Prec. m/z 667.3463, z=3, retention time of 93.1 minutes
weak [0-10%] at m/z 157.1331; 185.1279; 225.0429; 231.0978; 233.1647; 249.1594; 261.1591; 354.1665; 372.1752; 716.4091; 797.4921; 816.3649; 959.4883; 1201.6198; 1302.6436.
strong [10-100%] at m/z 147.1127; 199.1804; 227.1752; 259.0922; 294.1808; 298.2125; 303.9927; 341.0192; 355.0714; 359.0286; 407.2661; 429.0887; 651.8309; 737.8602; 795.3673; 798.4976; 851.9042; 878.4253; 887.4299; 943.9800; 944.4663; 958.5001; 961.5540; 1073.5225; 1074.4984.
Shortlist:
* IIALDGDTKN(+0.98)STFSELFK (high, 98%)
Modified residues: deamidation on N10; Elemental formula: C90H142N20O31; Calculated monoisotopic mass: 1999.0150 Da; Mass error: +1.0 ppm; Explained intensity: 66%; Bond coverage: 12 of 17; Protein: Transketolase (TKT, Q6B855)
Labelled peaks:
y(16)(2+) 887.4299
a(2) 199.1804
b(2) 227.1752
y(9) 1073.5225
y(14)(2+) 795.3673
b(3) 298.2125
y(8) 958.5001
y(15)(2+) 851.9042
y(17)(2+) 943.9800
y(2) 294.1808
y(13)(2+) 737.8602
y(11)(2+) 651.8309
y(1) 147.1127
y(3) 407.2661
y(16)-H2O(2+) 878.4253
internal IA-CO 157.1331
internal LF-CO 233.1647
internal IA 185.1279
y(11) 1302.6436
y(10) 1201.6198
internal LF 261.1591

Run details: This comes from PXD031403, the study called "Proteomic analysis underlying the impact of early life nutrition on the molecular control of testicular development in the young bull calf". Sample organism: Bos taurus. Sample details: material: testes parenchyma. The digest was prepared with trypsin. Mass spectrometer Q Exactive, fragmentation HCD.